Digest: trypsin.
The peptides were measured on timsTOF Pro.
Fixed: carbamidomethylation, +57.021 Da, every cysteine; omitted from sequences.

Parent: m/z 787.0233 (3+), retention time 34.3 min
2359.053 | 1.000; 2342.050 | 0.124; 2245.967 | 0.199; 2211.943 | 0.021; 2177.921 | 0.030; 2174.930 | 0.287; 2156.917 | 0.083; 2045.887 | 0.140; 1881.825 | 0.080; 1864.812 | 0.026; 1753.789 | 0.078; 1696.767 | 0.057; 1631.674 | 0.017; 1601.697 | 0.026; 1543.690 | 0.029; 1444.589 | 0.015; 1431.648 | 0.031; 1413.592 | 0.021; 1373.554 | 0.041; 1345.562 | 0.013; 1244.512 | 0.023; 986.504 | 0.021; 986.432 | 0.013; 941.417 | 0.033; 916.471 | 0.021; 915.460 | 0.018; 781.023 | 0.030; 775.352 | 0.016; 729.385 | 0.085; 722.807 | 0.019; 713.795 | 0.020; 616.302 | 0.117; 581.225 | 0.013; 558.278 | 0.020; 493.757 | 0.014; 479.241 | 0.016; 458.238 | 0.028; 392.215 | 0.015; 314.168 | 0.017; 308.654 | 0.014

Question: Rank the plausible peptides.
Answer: LAEYEGHQSNDEAWLHSASSK
ID confidence: 99%

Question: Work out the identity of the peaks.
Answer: y4 392.215, y5 479.241, y6 616.302, y6^2 308.654, y7 729.385, y8 915.460, y8^2 458.238, y9 986.504, y9^2 493.757, y10^2 558.278, y13 1431.648, y15 1696.767, y16 1753.789, y18 2045.887, y19 2174.930, y20 2245.967, b3 314.168, b11 1244.512, b12 1373.554, b13 1444.589, b13^2 722.807, y17-H2O 1864.812, y19-H2O 2156.917, b13-H2O^2 713.795, a12 1345.562, precursor-H2O^3 781.023, precursor 2359.053, y8 M+1 916.471

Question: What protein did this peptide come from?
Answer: Proline-rich protein 36-like (LOC113055272, A0A6P6L0X9, Carassius auratus), residues 68 to 88; number of other genes with the same peptide: 2.